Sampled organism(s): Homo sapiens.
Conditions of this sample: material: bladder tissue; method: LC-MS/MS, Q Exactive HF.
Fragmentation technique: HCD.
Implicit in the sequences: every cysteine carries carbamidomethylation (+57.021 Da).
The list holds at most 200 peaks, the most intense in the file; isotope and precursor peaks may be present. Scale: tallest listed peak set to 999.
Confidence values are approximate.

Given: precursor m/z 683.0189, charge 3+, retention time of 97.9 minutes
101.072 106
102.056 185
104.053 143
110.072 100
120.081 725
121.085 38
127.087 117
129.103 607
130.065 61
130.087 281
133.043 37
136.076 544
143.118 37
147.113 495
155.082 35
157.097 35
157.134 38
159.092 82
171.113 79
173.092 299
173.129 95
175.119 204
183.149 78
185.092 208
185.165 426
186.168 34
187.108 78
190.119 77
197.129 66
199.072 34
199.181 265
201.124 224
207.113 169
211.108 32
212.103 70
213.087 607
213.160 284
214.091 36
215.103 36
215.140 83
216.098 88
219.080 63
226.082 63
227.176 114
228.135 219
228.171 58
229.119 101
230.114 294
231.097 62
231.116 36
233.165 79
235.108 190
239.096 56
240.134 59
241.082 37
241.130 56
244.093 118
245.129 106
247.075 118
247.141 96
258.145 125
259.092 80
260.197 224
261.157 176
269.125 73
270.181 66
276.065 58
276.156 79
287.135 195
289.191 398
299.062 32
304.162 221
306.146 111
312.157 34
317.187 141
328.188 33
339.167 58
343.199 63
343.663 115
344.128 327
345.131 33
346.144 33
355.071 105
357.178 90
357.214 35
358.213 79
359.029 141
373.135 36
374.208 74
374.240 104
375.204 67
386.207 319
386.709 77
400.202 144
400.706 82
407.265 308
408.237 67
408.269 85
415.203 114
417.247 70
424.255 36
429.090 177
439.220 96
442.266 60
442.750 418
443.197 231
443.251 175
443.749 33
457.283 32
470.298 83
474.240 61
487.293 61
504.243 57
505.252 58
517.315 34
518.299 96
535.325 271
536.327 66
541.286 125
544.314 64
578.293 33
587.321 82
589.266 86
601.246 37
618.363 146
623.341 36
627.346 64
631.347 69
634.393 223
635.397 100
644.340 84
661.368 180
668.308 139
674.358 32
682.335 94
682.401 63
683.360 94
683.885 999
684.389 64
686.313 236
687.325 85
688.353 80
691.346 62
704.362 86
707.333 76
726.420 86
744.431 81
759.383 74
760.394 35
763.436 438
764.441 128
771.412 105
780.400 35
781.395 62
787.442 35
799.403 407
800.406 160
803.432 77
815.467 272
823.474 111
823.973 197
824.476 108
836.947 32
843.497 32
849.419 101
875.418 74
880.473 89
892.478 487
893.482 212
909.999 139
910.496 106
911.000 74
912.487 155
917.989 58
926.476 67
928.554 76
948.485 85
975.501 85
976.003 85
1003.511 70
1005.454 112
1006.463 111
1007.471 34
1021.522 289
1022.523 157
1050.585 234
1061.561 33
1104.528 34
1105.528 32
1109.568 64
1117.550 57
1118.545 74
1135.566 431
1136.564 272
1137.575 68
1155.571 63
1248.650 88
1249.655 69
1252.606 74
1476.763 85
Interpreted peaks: 147.113 y1 +K, 260.197 y2 +L, 407.265 y3 +F, 535.325 y4 +Q, 634.393 y5 +V, 763.436 y6 +E, 892.478 y7 +E, 1021.522 y8 +E, 1135.566 y9 +N, 1248.650 y10 +I, 1476.763 y12 +DI, 917.989 y15^2 +MVK, 975.501 y16^2 +D, 213.087 b2 +PD, 344.128 b3 +M, 443.197 b4 +V, 686.313 b6 +KD, 343.663 b6^2, 799.403 b7 +I, 400.202 b7^2, 912.487 b8 +I, 1155.571 b10 +NE, 578.293 b10^2, 707.333 b12^2 +EE, 129.103 y1-18, 130.087 y1-17, 517.315 y4-18, 518.299 y4-17, 1003.511 y8-18, 1117.550 y9-18, 1118.545 y9-17, 668.308 b6-18, 781.395 b7-18, 505.252 b9-17^2, 185.092 a2, 415.203 a4, 771.412 a7, 339.167 internal INE-18, 343.199 internal VKD, 346.144 internal DMV, 357.178 internal INE, 357.214 internal KDI, 373.135 internal NEE, 375.204 internal VQF, 470.298 internal KDII, 474.240 internal DMVK, 504.243 internal EVQF, 101.072 imm. Q, 102.056 imm. E, 104.053 imm. M, 120.081 imm. F, 121.085 imm. F 13C, 214.091 b2 13C, 345.131 b3 13C, 400.706 b7^2 13C, 408.269 y3 13C, 536.327 y4 13C, 635.397 y5 13C, 764.441 y6 13C, 800.406 b7 13C, 893.482 y7 13C, 976.003 y16^2 13C, 1022.523 y8 13C, 1136.564 y9 13C, 1137.575 y9 13C2, 1249.655 y10 13C
Likeliest peptide: PDMVKDIINEEEVQFLK
Confidence: 0.99
Mods: none
Elemental formula: C91H147N21O30S
Calculated monoisotopic mass: 2046.0343 Da
Intensity explained: 43%
Bond coverage: 16 of 16
Species: Homo sapiens
Order not shown by the fragments: none